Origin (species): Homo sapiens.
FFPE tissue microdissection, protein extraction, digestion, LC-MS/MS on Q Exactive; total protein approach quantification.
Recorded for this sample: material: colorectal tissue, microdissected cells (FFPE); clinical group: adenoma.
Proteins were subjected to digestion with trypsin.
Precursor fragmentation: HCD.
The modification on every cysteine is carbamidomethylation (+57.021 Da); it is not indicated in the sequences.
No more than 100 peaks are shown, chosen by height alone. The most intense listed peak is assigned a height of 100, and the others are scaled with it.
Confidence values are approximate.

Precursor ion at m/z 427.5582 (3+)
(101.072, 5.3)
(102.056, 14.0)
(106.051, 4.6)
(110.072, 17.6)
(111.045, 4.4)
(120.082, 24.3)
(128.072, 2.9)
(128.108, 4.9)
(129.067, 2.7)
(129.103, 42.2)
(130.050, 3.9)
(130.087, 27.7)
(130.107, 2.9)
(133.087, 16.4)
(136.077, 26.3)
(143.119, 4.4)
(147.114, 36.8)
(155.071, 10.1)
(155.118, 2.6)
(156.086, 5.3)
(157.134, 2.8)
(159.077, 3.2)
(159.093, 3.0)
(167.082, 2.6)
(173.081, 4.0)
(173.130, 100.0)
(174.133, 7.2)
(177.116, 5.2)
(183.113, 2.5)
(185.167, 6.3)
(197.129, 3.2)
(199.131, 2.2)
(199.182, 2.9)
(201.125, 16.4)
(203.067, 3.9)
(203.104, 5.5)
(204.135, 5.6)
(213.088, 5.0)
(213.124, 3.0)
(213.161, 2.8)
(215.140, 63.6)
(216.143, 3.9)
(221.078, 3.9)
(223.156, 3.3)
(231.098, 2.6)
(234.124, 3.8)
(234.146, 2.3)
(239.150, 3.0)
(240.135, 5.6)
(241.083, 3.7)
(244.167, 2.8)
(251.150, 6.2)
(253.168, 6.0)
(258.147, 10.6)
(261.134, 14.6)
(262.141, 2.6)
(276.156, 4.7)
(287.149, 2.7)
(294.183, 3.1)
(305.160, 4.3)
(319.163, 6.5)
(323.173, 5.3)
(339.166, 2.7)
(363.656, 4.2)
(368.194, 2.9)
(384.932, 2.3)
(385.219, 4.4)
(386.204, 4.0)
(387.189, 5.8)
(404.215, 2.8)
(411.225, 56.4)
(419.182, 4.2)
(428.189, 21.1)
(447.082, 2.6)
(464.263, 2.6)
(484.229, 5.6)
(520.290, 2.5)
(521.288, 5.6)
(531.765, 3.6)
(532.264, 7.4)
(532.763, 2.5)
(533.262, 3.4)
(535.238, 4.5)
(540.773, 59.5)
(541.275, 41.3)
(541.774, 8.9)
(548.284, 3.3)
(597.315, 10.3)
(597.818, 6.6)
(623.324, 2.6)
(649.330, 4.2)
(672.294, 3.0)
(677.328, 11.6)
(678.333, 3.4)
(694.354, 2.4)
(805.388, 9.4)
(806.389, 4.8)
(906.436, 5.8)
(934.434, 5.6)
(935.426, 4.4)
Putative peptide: SLLRDYEQEK
Estimated confidence: 99%
PTMs: none
Calculated mass: 1279.6408 Da
Precursor mass error: +9.3 ppm
Intensity explained: 49%
Bonds covered: 6 of 9
Protein: GRIP and coiled-coil domain-containing protein 2 (GCC2, Q8IWJ2)
Protein's organism: Homo sapiens
Precursor neutral mass: 1279.653 Da
Annotation: 173.13 a2 | 540.77 y8^2+ | 129.10 y1-H2O | 541.28 y8^2+ iso1 | 147.11 y1 | 130.09 y1-NH3 | 136.08 imm. Y | 201.13 b2 | 102.06 imm. E | 258.15 y2-H2O | 597.32 y9^2+ | 541.77 y8^2+ iso2 | 532.26 y8-NH3^2+ | 174.13 a2 iso1 | 597.82 y9^2+ iso1 | 387.19 y3-NH3 | 484.23 y7^2+ | 101.07 imm. Q | 276.16 y2 | 385.22 int. LRD | 386.20 y3-H2O | 531.77 y8-H2O^2+ | 548.28 int. LRDY | 130.11 y1-H2O iso1 | 404.22 y3 | 183.11 b2-H2O | 532.76 y8-NH3^2+ iso1